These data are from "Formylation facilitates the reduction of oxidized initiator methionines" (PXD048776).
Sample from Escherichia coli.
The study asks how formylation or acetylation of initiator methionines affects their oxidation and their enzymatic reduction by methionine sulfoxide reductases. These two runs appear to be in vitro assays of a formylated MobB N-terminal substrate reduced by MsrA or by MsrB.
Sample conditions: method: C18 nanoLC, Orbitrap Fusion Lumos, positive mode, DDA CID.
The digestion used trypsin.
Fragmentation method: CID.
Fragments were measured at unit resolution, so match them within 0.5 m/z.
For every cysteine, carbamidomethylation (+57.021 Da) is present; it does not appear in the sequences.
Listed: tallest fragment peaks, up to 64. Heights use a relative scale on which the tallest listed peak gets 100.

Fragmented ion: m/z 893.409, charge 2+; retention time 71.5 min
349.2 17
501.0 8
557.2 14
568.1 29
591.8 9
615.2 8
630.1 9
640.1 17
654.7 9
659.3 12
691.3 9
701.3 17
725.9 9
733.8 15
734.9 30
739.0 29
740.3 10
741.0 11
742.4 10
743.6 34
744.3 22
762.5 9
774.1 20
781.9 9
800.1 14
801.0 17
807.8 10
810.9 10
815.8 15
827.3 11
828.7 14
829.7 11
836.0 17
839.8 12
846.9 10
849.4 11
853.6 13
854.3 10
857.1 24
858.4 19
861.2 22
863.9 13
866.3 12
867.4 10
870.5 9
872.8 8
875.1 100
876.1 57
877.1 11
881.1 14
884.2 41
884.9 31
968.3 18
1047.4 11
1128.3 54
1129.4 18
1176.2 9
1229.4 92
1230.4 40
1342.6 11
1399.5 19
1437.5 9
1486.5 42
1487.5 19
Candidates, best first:
#1 WLSGLTCNDENFTTK, probability 99%
Mods: only the fixed ones; Matched intensity: 40%; Cleavages seen: 9 of 14; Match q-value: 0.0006; Taxon: Escherichia coli; Residues whose order the peaks leave open: W1-L2, E10-F12, T13-K15
Fragment matches: y10 at 1229.4; y9 at 1128.3; y13 at 1486.5; parent-H2O(2+) at 884.2; y10 13C at 1230.4; y13(2+) at 743.6; y13-H2O(2+) at 734.9; y12 at 1399.5; y13 13C at 1487.5; y9 13C at 1129.4; y8 at 968.3; y3 at 349.2; b6-H2O at 640.1; b5 at 557.2; b9 at 1047.4; y11 at 1342.6; y7 at 854.3; b12 at 1437.5; y10(2+) at 615.2